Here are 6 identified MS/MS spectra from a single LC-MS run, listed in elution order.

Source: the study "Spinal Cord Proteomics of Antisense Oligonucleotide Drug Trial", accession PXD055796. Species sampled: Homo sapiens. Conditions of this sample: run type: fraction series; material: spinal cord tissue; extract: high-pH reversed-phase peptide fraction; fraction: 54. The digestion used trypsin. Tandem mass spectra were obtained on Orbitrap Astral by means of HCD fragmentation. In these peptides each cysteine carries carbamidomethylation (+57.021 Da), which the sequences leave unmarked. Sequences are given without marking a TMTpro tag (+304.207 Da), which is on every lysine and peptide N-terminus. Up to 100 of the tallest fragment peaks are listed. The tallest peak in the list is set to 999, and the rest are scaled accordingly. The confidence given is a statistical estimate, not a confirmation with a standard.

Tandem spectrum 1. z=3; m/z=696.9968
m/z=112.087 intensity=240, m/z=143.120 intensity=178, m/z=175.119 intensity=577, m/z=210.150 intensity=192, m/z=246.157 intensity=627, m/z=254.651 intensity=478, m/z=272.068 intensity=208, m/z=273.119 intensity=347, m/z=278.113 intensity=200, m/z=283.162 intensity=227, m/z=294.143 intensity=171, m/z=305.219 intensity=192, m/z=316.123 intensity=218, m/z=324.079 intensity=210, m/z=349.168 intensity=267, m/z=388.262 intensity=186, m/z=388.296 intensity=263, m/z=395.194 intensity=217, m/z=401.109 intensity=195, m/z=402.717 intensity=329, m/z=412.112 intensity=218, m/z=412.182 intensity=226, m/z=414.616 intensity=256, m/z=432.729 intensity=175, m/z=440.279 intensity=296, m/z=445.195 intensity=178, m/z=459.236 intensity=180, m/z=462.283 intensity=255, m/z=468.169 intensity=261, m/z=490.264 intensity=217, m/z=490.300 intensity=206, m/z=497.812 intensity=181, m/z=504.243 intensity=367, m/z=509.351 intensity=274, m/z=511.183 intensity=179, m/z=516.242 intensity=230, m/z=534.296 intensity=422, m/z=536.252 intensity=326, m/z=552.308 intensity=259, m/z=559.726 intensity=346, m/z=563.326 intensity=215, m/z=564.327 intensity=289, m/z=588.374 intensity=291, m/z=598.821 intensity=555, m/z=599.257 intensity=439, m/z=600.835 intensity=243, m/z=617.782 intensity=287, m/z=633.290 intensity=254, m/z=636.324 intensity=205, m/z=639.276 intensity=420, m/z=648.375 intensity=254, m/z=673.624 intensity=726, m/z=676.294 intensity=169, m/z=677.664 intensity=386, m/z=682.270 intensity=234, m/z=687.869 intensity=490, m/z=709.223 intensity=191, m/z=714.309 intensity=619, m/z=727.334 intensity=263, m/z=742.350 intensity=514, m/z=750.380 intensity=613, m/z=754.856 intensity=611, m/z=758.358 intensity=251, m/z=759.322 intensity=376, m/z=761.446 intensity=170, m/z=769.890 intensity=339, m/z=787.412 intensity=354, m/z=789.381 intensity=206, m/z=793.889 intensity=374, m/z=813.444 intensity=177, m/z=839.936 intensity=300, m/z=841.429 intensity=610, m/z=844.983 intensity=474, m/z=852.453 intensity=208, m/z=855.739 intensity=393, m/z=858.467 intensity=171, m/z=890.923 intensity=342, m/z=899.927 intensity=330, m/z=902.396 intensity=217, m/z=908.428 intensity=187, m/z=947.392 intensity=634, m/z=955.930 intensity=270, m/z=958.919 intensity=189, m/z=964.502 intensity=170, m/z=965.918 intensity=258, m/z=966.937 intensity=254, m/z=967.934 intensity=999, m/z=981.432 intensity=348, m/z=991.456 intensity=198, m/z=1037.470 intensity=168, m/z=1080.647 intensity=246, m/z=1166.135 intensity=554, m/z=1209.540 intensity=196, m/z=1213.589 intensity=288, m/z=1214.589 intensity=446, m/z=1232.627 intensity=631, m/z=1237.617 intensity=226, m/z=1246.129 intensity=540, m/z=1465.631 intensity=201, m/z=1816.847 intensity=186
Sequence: YCNVLCGEREEEAR, very likely, 90%
Mods: only the fixed ones
Calculated mass: 2087.9689 Da
Source protein: Tumor necrosis factor receptor superfamily member 6B (TNFRSF6B, O95407)
Protein positions: 90-103
Protein's organism: Homo sapiens
Precursor neutral mass: 2087.969 Da
Peak identities: 246.157 y2, 841.429 b4, 175.119 y1, 742.350 b3, 504.243 y4, 559.726 y9-NH3 2+, 440.279 a1, 633.290 y5, 112.087 Imm-R-NH3, 395.194 y6 2+, 789.381 y6

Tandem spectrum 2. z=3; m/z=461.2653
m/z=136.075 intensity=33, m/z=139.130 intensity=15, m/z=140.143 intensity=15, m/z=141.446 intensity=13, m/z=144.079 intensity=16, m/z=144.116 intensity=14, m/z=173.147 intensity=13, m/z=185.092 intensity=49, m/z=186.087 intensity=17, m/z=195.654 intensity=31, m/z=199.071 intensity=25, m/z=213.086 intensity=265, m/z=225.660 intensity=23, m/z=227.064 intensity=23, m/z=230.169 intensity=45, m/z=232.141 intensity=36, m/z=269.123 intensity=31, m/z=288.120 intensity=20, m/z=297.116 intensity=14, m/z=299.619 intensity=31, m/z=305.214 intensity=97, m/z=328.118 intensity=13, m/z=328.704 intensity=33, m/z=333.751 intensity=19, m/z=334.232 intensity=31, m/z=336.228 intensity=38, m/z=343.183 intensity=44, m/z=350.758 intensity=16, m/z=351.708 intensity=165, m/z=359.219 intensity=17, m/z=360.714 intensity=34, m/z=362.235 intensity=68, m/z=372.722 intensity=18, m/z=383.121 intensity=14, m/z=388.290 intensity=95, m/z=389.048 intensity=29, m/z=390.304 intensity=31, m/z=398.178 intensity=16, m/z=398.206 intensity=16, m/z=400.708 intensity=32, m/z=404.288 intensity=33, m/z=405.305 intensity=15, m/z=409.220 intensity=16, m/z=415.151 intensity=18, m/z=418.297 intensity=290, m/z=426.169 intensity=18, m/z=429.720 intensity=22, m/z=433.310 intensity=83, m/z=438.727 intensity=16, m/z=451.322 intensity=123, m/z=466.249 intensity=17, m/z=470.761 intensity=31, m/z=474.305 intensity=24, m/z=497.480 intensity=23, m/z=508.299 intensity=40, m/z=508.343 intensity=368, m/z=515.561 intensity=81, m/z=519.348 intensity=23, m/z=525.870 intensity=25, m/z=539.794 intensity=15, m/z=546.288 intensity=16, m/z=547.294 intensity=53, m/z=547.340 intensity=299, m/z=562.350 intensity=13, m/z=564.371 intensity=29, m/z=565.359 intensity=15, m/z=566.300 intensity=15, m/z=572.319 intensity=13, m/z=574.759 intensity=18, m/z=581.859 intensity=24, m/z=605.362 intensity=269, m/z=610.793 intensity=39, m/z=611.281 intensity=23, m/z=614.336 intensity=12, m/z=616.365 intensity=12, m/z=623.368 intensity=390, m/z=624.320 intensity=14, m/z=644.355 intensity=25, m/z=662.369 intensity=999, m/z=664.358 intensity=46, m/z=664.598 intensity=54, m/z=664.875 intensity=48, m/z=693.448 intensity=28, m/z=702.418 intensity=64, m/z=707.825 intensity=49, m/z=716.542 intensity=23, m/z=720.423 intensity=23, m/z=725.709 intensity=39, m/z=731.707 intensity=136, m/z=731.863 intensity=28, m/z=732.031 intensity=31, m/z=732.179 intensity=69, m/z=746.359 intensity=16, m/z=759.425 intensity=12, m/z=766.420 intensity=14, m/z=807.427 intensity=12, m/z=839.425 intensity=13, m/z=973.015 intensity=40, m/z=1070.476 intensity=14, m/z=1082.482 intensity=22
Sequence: LEDPDGK, near certain, 99%
Mods: only the fixed ones
Calculated mass: 1380.7746 Da
Precursor neutral mass: 1380.774 Da
Peak identities: 662.369 b3, 623.368 y3, 508.343 y2, 547.340 b2, 418.297 b1, 605.362 y3-H2O, 213.086 internal DP, 351.708 y4-H2O 2+, 451.322 y1, 305.214 cleaved tag, 433.310 y1-H2O, 702.418 y4-H2O, 185.092 internal DP-CO, 360.714 y4 2+, 390.304 a1, 644.355 b3-H2O, 720.423 y4, 519.348 a2, 409.220 y5-H2O 2+, 759.425 b4

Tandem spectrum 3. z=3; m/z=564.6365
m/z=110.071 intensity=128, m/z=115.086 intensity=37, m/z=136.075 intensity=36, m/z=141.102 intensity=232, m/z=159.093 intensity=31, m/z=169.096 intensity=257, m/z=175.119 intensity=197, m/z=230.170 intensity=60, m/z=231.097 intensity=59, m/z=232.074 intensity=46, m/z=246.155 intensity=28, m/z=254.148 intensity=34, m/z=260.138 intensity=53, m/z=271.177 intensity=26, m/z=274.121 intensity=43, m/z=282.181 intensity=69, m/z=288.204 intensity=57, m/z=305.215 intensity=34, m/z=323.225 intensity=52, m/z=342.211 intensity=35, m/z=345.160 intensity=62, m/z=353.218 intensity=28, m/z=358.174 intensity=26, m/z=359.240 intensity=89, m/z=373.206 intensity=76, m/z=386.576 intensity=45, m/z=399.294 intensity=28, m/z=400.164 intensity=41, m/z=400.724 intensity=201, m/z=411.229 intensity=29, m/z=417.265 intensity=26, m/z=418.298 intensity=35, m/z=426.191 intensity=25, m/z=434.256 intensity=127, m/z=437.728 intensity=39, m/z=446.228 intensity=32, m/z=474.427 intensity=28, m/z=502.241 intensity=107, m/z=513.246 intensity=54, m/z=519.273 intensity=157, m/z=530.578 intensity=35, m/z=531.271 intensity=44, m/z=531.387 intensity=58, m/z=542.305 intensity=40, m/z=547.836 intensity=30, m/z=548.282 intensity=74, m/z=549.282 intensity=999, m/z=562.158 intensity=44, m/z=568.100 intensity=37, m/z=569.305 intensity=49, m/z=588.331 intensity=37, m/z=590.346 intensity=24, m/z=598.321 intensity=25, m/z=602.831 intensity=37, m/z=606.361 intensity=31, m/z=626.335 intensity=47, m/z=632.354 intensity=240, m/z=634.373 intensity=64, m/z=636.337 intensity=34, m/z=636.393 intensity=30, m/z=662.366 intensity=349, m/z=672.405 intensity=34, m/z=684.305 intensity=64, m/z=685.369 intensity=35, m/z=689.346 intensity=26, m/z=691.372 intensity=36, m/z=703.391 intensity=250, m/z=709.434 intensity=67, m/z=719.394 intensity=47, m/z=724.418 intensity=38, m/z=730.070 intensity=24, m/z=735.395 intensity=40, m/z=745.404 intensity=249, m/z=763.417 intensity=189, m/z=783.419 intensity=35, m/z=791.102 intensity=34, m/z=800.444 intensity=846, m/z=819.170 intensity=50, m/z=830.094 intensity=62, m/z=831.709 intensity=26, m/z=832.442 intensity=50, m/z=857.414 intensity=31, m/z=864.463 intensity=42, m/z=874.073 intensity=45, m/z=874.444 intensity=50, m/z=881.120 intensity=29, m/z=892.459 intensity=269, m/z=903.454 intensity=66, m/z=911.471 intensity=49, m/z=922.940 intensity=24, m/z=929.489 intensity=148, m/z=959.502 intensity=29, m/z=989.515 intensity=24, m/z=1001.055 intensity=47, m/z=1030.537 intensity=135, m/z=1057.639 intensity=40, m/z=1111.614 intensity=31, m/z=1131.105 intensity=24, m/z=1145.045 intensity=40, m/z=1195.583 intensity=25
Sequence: EDITEPAICALR, near certain, 99%
Mods: only the fixed ones
Calculated mass: 1690.8885 Da
Source protein: Catenin beta-1 (CTNNB1, P35222)
Protein positions: 458-469
Protein's organism: Homo sapiens
Precursor neutral mass: 1690.888 Da
Peak identities: 549.282 b2, 800.444 y7, 662.366 b3, 892.459 b5, 169.096 internal PA, 703.391 y6, 745.404 b4-H2O, 632.354 y5, 141.102 internal PA-CO, 400.724 y7 2+, 175.119 y1, 763.417 b4, 519.273 y4, 929.489 y8, 1030.537 y9, 434.256 b1, 502.241 y4-NH3, 359.240 y3, 282.181 internal PAI, 634.373 a3, 345.160 internal AIC, 231.097 internal TE, 288.204 y2, 513.246 internal PAICA, 260.138 y4 2+, 874.444 b5-H2O, 911.471 y8-H2O, 626.335 internal PAICAL, 232.074 internal CA, 531.271 b2-H2O, 274.121 internal IC, 864.463 a5, 783.419 y7-NH3, 342.211 y3-NH3, 305.215 cleaved tag, 271.177 y2-NH3, 989.515 b6

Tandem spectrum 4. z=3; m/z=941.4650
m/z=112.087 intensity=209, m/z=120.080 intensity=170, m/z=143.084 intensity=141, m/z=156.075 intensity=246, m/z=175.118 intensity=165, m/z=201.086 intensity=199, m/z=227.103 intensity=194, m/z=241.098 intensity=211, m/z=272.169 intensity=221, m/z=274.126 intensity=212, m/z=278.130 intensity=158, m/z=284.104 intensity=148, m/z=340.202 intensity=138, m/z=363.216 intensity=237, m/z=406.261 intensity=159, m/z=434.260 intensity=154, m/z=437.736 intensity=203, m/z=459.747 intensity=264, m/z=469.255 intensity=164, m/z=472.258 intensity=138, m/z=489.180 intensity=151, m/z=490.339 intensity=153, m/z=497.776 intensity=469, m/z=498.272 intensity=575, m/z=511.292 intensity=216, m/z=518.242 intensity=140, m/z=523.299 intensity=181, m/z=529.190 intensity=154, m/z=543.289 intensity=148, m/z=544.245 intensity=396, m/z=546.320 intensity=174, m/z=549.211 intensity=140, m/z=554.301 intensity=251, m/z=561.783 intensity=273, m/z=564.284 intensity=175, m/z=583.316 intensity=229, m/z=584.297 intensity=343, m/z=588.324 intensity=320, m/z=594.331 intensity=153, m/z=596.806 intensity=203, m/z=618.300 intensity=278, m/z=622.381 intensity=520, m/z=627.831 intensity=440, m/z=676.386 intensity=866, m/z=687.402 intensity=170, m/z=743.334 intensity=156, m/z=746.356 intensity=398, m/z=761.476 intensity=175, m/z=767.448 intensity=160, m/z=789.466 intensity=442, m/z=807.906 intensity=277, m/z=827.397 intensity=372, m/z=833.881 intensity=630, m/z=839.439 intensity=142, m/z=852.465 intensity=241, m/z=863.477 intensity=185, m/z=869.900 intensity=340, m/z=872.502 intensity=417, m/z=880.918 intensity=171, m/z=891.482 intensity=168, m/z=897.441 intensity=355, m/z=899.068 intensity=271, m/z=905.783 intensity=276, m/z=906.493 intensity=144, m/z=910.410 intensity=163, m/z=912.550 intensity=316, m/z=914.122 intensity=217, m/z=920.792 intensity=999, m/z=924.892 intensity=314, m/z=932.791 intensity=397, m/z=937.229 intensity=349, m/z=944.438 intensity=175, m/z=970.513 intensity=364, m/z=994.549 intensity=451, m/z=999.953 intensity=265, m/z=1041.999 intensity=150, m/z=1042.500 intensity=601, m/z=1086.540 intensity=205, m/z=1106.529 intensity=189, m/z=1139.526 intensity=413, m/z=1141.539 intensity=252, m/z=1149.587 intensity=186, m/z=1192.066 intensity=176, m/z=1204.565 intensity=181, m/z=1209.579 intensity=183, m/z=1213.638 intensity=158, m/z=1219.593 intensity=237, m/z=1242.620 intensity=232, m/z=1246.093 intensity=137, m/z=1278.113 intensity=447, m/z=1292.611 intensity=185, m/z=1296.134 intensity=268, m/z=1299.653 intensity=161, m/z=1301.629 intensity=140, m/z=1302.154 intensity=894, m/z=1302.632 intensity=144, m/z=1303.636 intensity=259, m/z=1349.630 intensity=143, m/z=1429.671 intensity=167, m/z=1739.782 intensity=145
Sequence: ELELM(ox)FGCQVEGDAAETPPRPR, very likely, 90%
Mods: oxidation on M5
Calculated mass: 2821.3700 Da
Source protein: Dual specificity mitogen-activated protein kinase kinase 1 (MAP2K1, Q02750)
Protein positions: 270-291
Protein's organism: Homo sapiens
Precursor neutral mass: 2821.373 Da
Peak identities: 676.386 b3, 622.381 y5, 497.776 y9 2+, 994.549 y9, 789.466 b4, 872.502 b5-CH4SO, 852.465 y7, 272.169 y2, 112.087 Imm-R-NH3, 1149.587 y11-NH3, 761.476 a4, 120.080 Imm-F, 175.118 y1, 406.261 a1, 434.260 b1, 1739.782 y16, 906.493 y8-NH3

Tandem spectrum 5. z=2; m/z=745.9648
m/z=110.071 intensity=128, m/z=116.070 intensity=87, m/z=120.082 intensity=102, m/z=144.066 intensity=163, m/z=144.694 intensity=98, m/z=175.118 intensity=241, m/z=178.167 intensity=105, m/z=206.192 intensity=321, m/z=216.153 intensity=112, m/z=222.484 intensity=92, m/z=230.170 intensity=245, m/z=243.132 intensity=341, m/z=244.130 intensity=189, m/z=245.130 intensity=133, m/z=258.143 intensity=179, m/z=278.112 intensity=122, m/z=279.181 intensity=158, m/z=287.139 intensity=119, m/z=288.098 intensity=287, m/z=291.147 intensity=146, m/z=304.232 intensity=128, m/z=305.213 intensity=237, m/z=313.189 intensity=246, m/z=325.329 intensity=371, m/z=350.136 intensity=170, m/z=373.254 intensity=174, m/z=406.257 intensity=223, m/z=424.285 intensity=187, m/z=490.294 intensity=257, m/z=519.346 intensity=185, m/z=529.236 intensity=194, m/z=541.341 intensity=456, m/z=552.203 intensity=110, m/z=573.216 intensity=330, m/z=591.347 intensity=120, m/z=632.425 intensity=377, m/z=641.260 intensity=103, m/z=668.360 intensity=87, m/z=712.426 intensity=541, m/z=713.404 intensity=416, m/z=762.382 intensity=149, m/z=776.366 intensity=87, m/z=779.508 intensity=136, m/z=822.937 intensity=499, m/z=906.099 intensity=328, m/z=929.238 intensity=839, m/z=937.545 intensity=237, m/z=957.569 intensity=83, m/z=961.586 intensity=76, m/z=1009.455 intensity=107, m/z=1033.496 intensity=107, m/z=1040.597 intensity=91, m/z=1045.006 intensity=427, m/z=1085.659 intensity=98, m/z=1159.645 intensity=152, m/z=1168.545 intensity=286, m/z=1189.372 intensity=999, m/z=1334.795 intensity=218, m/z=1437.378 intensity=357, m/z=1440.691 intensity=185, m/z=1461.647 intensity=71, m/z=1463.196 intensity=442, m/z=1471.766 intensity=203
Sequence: TLLFFNK, very likely, 90%
Mods: only the fixed ones
Calculated mass: 1489.9154 Da
Source protein: Zinc finger protein 592 (ZNF592, Q92610)
Protein positions: 623-629
Protein's organism: Homo sapiens
Precursor neutral mass: 1489.915 Da
Peak identities: 712.426 y3, 632.425 b3, 305.213 cleaved tag, 406.257 b1, 519.346 b2, 779.508 b4, 120.082 Imm-F, 1085.659 y6, 1040.597 b6

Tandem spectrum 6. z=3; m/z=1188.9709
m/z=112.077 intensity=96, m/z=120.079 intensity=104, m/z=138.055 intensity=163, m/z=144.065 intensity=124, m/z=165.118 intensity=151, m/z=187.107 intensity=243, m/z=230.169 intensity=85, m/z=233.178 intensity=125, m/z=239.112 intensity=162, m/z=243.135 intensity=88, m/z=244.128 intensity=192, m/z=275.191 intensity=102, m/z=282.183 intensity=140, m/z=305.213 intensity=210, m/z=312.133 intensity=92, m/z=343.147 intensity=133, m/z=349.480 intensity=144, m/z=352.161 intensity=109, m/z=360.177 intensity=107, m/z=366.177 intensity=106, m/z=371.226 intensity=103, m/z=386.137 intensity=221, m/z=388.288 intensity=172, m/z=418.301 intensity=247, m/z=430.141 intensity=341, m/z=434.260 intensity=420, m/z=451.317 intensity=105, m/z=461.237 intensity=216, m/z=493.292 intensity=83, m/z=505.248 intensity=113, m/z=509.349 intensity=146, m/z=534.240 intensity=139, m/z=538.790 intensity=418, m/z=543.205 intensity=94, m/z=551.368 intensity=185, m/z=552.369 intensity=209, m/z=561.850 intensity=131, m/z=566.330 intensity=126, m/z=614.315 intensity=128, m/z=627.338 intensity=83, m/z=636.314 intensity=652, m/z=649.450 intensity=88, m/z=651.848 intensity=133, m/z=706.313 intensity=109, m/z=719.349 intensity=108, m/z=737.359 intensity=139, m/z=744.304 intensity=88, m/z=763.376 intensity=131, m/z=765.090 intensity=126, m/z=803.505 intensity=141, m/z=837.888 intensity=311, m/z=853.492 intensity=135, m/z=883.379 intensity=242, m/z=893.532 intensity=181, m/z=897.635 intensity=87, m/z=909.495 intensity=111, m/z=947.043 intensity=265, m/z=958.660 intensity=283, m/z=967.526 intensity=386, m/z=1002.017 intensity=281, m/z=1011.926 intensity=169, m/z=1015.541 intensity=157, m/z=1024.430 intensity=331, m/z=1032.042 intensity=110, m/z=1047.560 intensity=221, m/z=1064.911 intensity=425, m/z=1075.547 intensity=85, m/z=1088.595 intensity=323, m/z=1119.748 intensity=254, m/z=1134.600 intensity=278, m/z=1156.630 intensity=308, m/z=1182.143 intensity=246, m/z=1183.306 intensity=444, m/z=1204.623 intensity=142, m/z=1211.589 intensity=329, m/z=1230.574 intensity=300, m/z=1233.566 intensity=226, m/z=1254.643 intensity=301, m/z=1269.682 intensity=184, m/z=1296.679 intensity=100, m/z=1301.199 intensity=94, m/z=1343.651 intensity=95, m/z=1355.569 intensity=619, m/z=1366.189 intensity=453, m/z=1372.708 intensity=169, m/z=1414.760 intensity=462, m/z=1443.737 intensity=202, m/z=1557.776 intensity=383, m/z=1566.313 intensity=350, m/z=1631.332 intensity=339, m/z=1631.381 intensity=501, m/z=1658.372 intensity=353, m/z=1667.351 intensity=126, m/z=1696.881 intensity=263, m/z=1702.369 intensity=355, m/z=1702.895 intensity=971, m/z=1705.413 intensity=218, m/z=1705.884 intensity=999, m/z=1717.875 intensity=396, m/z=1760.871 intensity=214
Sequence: ESDTPLQQVSIEEILEEQRVEQQTK, very likely, 90%
Mods: only the fixed ones
Calculated mass: 3563.8816 Da
Source protein: U6 snRNA-associated Sm-like protein LSm1 (LSM1, O15116)
Protein positions: 82-106
Protein's organism: Homo sapiens
Precursor neutral mass: 3563.891 Da
Peak identities: 636.314 b3, 1414.760 y21 2+, 1183.306 p-NH3 3+, 434.260 b1, 967.526 y13 2+, 1557.776 b24 2+, 1566.313 y24 2+, 1088.595 y15 2+, 1047.560 a7, 1760.871 b13, 305.213 cleaved tag, 552.369 y2, 1372.708 b10-NH3, 1015.541 y23 3+, 737.359 b4, 566.330 internal PLQQV, 1032.042 y14 2+, 719.349 b4-H2O, 451.317 y1, 1301.199 y19-NH3 2+, 1075.547 b7, 493.292 a2